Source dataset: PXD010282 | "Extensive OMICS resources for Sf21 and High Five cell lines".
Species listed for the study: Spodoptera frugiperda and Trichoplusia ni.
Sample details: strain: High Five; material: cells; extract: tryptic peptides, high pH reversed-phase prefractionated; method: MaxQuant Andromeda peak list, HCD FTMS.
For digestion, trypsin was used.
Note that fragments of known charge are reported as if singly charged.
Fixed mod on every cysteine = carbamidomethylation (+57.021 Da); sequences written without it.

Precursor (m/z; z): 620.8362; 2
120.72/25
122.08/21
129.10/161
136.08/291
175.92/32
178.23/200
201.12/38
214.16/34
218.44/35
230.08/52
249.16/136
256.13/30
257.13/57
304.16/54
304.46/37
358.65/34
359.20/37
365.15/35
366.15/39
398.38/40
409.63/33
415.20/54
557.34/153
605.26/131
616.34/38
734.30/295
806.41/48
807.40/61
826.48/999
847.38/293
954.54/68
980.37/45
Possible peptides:
* ASQQPISAVSPR	90%
PTMs: none; Chemical formula: C52H89N17O18; Calculated mass: 1239.6571 Da; Species: Trichoplusia ni; Residues whose order the peaks leave open: A1-Q3, P5-I6, S7-V9, S10-R12
Explained peaks: y3 at 359.20; b4 at 415.20; y6 at 616.34; y8 at 826.48; y9 at 954.54